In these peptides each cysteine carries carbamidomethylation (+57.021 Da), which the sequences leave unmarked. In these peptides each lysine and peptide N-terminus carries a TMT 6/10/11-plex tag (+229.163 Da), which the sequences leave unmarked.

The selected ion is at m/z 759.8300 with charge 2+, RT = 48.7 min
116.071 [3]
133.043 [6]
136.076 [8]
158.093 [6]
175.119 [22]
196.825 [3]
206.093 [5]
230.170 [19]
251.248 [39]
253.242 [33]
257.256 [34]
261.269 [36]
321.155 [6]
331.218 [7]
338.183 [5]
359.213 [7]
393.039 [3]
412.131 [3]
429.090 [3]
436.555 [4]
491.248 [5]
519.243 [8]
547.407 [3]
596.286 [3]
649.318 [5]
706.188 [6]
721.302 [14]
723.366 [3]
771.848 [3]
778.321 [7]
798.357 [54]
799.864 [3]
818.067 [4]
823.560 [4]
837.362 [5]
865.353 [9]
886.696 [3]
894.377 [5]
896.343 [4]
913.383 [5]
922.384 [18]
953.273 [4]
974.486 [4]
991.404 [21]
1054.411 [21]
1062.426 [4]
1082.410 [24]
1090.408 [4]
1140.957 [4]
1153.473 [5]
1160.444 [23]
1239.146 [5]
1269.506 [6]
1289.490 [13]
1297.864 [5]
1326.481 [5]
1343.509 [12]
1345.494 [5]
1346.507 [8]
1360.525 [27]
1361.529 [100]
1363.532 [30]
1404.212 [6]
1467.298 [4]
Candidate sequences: {"ECSDGSGCVYR": 0.99}
Modified residues: only the fixed ones; Molecular formula: C57[13C]4H96N17[15N]O23S2; Backbone bonds with an ion: 10 of 10; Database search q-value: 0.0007; Protein: Uncharacterized protein (MGAL_10B031612, A0A8B6EJW0); Protein positions: 30-40; Species: Mytilus galloprovincialis; Neutral mass: 1517.645 Da; Order not shown by the fragments: none
Peaks accounted for: 798.357: y_7; 1082.410: b_8; 1160.444: y_10; 175.119: y_1; 1054.411: a_8; 230.170: tag ion; 922.384: b_7; 721.302: b_4; 865.353: b_6; 136.076: Imm-Y; 519.243: b_2; 331.218: a_1; 778.321: b_5; 359.213: b_1; 321.155: y_2-NH3; 133.043: Imm-C(cam); 158.093: y_1-NH3; 338.183: y_2; 837.362: a_6; 491.248: a_2; 894.377: a_7; 913.383: y_8

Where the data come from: The origin of the sample is Mytilus galloprovincialis. Mediterranean mussels were exposed for 7 and 28 days to seawater (control), an acetone solvent control, or 10 µg/L of the flame retardant TDCPP, and their gill proteomes were compared. Gill protein pools from the six treatments were labelled with TMT 6-plex, with one pool per treatment in each of three multiplexed experiments. Each experiment was split into eight high-pH reversed-phase fractions. Protein cleavage by trypsin. Recorded on LTQ Orbitrap Elite.